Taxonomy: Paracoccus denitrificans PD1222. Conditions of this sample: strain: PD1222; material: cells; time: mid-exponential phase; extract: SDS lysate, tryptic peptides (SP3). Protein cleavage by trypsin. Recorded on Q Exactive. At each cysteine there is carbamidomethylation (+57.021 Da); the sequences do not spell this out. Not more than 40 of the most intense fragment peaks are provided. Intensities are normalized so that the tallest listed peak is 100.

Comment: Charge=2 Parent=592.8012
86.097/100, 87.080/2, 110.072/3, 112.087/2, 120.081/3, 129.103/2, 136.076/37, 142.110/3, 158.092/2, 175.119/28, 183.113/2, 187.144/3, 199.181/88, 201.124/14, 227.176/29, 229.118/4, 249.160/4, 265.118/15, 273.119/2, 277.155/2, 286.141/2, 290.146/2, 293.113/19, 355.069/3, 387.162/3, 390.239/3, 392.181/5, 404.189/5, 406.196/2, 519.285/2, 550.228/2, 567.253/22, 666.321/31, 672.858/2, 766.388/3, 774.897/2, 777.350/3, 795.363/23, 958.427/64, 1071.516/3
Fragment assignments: y1 +R (175.119) | y2 +D (290.146) | y3 +N (404.189) | y4 +Y (567.253) | y5 +V (666.321) | y6 +E (795.363) | y7 +Y (958.427) | y8 +I (1071.516) | b2 +LI (227.176) | b3 +Y (390.239) | b4 +E (519.285) | y1-NH3 (158.092) | y2-NH3 (273.119) | y3-NH3 (387.162) | y4-NH3 (550.228) | y6-H2O (777.350) | a2 (199.181) | int(EV-CO) (201.124) | int(EV) (229.118) | int(IY-CO) (249.160) | int(YE-CO) (265.118) | int(IY) (277.155) | int(YE) (293.113) | int(YEV) (392.181) | int(IYE) (406.196) | L/I immonium (86.097) | R-NH3 immonium (112.087) | Y immonium (136.076)
Possible identities: {"LIYEVYNDR": 0.99}
Modifications: none
Calculated mass: 1183.5873 Da
Error: +0.4 ppm
Bonds covered: 8 of 8
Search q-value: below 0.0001
Protein: Formyl transferase N-terminal domain-containing protein (Pden_0090, A1AY63)
Residues: 236-244
Taxon: Paracoccus denitrificans
Residues the ladder does not order: none